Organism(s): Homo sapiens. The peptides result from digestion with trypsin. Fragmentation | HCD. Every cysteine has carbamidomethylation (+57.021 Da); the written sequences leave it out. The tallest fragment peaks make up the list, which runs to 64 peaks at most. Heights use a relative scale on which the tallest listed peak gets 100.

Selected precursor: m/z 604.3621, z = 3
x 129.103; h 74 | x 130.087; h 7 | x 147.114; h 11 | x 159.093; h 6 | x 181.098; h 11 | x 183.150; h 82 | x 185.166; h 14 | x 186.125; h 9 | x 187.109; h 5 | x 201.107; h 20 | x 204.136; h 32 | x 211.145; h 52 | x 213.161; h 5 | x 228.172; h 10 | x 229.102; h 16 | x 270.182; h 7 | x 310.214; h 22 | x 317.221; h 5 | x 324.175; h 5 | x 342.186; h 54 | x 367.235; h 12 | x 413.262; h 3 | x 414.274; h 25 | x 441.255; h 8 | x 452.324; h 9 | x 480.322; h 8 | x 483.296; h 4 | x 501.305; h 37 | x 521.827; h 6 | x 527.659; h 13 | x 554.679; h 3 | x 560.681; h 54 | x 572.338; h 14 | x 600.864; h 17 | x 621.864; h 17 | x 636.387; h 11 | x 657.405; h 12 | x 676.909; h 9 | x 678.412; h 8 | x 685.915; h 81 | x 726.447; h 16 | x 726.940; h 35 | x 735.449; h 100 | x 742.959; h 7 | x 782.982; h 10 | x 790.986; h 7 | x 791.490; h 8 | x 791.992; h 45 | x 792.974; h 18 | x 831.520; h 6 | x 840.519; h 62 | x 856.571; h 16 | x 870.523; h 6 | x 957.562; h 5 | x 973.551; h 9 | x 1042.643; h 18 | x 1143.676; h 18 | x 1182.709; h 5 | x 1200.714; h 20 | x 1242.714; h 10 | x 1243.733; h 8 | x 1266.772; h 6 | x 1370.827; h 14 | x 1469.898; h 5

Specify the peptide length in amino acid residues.
Number of residues: 17.

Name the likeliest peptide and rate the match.
MPIVGLGTWKSPLGKVK
Certainty: firm

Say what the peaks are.
- y1+, 147.114
- y8+, 856.571
- y9+, 1042.643
- y9++, 521.827
- y11+, 1200.714
- y11++, 600.864
- y12++, 657.405
- y13+, 1370.827
- y13++, 685.915
- y14+, 1469.898
- y14++, 735.449
- y15++, 791.992
- y16++, 840.519
- y16+++, 560.681
- b2+, 229.102
- b3+, 342.186
- b4+, 441.255
- y1-H2O+, 129.103
- y1-NH3+, 130.087
- y2-H2O+, 228.172
- y4-NH3+, 414.274
- y11-H2O+, 1182.709
- y13-H2O++, 676.909
- y14-H2O++, 726.447
- y14-NH3++, 726.940
- y15-H2O++, 782.982
- y16-H2O++, 831.520
- b3-H2O+, 324.175
- a2+, 201.107
- a4+, 413.262
- internal PI-CO, 183.150
- internal IV-CO, 185.166
- internal GK, 186.125
- internal PI, 211.145
- internal IV, 213.161
- internal IVG, 270.182
- internal PIV, 310.214
- internal PIVG, 367.235
- internal PIVGL, 480.322
- imm(W), 159.093